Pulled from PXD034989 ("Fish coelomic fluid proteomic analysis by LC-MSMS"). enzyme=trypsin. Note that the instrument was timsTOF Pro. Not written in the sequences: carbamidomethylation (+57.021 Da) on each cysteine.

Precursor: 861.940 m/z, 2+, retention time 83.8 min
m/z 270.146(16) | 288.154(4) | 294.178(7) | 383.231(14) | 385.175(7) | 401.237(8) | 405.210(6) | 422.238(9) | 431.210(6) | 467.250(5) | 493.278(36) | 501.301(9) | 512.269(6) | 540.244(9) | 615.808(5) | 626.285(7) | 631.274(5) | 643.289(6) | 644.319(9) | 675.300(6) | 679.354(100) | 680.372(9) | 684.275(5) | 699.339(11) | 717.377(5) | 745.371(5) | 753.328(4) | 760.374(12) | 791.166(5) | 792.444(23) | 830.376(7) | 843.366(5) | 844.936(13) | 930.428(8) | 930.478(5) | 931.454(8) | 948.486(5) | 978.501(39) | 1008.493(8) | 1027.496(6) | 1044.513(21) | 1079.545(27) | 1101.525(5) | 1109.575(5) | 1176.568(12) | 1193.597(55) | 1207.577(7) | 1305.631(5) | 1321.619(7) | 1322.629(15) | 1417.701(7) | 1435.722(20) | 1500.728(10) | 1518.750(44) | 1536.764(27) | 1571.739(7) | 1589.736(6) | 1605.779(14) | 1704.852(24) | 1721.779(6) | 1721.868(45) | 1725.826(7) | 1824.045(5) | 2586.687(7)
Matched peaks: 294.178 = y2 +FK | 422.238 = y3 +Q | 493.278 = y4 +A | 679.354 = y5 +W | 792.444 = y6 +I | 978.501 = y8 +DA | 1079.545 = y9 +T | 1193.597 = y10 +N | 1322.629 = y11 +E | 1435.722 = y12 +L | 1536.764 = y13 +T | 288.154 = b3 +VST | 401.237 = b4 +L | 644.319 = b6 +EN | 745.371 = b7 +T | 1044.513 = b10 +DAI | 405.210 = y3-NH3 | 1176.568 = y10-NH3 | 1305.631 = y11-NH3 | 1417.701 = y12-H2O | 1518.750 = y13-H2O | 760.374 = y13-NH3²⁺ | 1605.779 = y14-H2O | 270.146 = b3-H2O | 383.231 = b4-H2O | 512.269 = b5-H2O | 843.366 = b8-NH3 | 1027.496 = b10-NH3 | 717.377 = a7 | 431.210 = int. STLE
Best match: VSTLENTDAIWAQFK (very strong, 99%)
Mods: none
Matched intensity: 66%
Backbone bonds with an ion: 11 of 14
From protein: Vitellogenin-like (LOC109082307, A0A9Q9XNX2)
Location: 342-356
Measured neutral mass: 1721.865 Da
Residues the ladder does not order: V1-S2, D8-A9, F14-K15